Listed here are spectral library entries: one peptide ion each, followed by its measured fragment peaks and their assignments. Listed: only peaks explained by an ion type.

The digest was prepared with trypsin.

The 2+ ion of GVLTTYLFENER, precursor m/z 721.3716
(120.081, 70) imm(F)
(129.102, 79) a2
(136.076, 100) imm(Y)
(157.097, 40) b2
(158.092, 13) y1-NH3
(175.119, 77) y1
(185.164, 24) internal-VL-CO
(187.144, 18) internal-LT-CO
(197.128, 21) internal-LT-H2O
(213.160, 12) internal-VL
(215.139, 26) internal-LT
(237.122, 15) internal-TY-CO
(244.092, 10) internal-EN
(247.109, 12) internal-TY-H2O
(265.118, 10) internal-TY
(270.180, 21) b3
(304.162, 10) y2
(353.217, 10) b4-H2O
(371.229, 9) b4
(418.202, 24) y3
(454.263, 10) b5-H2O
(547.243, 20) y4
(694.315, 73) y5
(807.399, 69) y6
(970.460, 68) y7
(1071.508, 58) y8
(1172.555, 52) y9
(1285.639, 13) y10
ID confidence: 0.99

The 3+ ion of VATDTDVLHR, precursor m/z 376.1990
(143.118, 47) a2
(158.092, 11) y1-NH3
(171.113, 23) b2
(175.119, 100) y1
(262.668, 6) y4²⁺
(295.150, 11) y2-NH3
(312.178, 40) y2
(314.098, 6) internal-DTD-H2O
(332.108, 6) internal-DTD
(361.700, 5) y6-H2O²⁺
(370.705, 9) y6²⁺
(419.212, 6) y7-H2O²⁺
(425.261, 49) y3
(433.155, 6) internal-TDTD
(524.330, 48) y4
(639.357, 35) y5
(740.404, 39) y6
(855.431, 28) y7
ID confidence: 0.99

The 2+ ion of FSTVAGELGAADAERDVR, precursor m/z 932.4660
(120.081, 7) imm(F)
(158.092, 3) y1-NH3
(173.128, 2) internal-TV-CO
(175.119, 23) y1
(201.123, 2) internal-TV
(217.096, 3) b2-H2O
(228.134, 3) internal-VAG
(257.160, 4) y2-NH3
(258.109, 2) internal-AGE
(274.187, 100) y2
(318.145, 18) b3-H2O
(336.156, 5) b3
(371.206, 2) y3-H2O
(389.219, 6) y3
(407.229, 3) a4
(417.214, 4) b4-H2O
(435.223, 2) b4
(472.217, 6) internal-DAER
(530.260, 3) y10²⁺
(545.319, 4) y4
(586.802, 4) y11²⁺
(715.354, 3) y14²⁺
(728.369, 4) y6-NH3
(745.395, 17) y6
(764.886, 2) y15²⁺
(815.414, 3) y16²⁺
(914.438, 3) y8-NH3
(923.456, 8) parent-H2O²⁺
(1042.484, 8) y10-NH3
(1059.520, 5) y10
(1155.573, 3) y11-NH3
(1172.593, 3) y11
(1284.625, 2) y12-NH3
(1340.652, 3) y13-H2O
(1341.645, 6) y13-NH3
(1358.655, 4) y13
(1412.673, 5) y14-NH3
(1429.698, 4) y14
(1573.689, 2) b16-NH3
(1590.738, 40) b16
ID confidence: 0.99